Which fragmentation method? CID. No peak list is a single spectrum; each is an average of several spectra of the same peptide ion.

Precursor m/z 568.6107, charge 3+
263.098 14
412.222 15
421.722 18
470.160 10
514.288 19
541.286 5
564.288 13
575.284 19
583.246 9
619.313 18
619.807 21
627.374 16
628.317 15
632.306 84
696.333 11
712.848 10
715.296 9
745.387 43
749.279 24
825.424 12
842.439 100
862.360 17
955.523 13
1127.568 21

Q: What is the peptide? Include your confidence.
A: FDWQGDLPLGYHQK, probability 99%

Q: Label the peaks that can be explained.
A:
842.439  y7
632.306  y5
745.387  y6
749.279  b6
1127.568  y10
619.807  y11-17^2
575.284  y4
619.313  y11-18^2
421.722  y7^2
862.360  b7
412.222  y3
628.317  y11^2
263.098  b2
955.523  y8
564.288  y10^2
696.333  internal PLGYHQ
712.848  y12-17^2

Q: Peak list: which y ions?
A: y3, y4, y5, y6, y7, y8, y10 and y11.